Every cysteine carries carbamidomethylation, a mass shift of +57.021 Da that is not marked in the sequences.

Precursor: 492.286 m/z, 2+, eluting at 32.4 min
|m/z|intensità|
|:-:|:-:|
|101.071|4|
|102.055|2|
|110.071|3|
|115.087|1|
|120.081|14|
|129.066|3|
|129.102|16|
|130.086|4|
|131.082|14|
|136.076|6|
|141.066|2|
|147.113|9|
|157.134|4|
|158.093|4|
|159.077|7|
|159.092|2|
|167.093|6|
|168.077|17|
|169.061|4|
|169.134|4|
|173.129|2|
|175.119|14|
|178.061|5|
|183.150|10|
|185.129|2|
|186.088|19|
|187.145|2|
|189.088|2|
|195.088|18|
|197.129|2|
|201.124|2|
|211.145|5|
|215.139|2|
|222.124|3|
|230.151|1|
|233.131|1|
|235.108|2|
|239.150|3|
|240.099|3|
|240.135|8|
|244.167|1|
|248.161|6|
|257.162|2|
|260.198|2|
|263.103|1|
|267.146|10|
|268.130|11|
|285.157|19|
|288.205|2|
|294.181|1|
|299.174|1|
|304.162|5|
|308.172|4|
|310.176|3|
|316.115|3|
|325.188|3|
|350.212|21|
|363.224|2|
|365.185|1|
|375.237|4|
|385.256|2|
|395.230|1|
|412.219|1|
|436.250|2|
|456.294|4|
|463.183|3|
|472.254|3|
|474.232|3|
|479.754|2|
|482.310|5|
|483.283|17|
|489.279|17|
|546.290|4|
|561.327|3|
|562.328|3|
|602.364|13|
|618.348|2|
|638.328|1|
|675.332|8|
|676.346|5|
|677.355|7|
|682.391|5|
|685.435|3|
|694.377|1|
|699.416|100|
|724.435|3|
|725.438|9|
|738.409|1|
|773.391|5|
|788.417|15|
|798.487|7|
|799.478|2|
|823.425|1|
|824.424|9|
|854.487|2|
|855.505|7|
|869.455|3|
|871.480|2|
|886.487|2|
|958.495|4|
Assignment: QGVPINSLR
Posterior probability: 0.50
Not ruled out: QGVPLNSLR, probability 0.50
Precursor neutral mass: 982.557 Da
Annotated peaks under the best match: 175.12 = y(1); 288.21 = y(2); 375.24 = y(3); 489.28 = y(4); 602.36 = y(5); 699.42 = y(6); 350.21 = y(6)^2; 798.49 = y(7); 855.51 = y(8); 186.09 = b(2); 285.16 = b(3); 472.25 = y(4)-NH3; 682.39 = y(6)-NH3; 168.08 = b(2)-H2O; 169.06 = b(2)-NH3; 267.15 = b(3)-H2O; 268.13 = b(3)-NH3; 365.19 = b(4)-NH3; 101.07 = a(1); 158.09 = a(2); 257.16 = a(3); 483.28 = parent-H2O^2; 169.13 = internal VP-CO; 173.13 = internal SL-CO; 183.15 = internal PI-CO; 197.13 = internal VP; 201.12 = internal SL; 211.15 = internal PI; 325.19 = internal PIN; 412.22 = internal PINS

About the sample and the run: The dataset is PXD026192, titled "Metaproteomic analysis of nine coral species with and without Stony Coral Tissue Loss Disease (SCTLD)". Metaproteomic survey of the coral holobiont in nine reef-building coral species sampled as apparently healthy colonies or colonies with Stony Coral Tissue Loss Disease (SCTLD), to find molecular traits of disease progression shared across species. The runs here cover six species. Sample details: organism: Pseudodiploria clivosa; material: coral nubbin (tissue with skeleton). Digestion enzyme: trypsin. Tandem mass spectra were obtained on Orbitrap Fusion Lumos.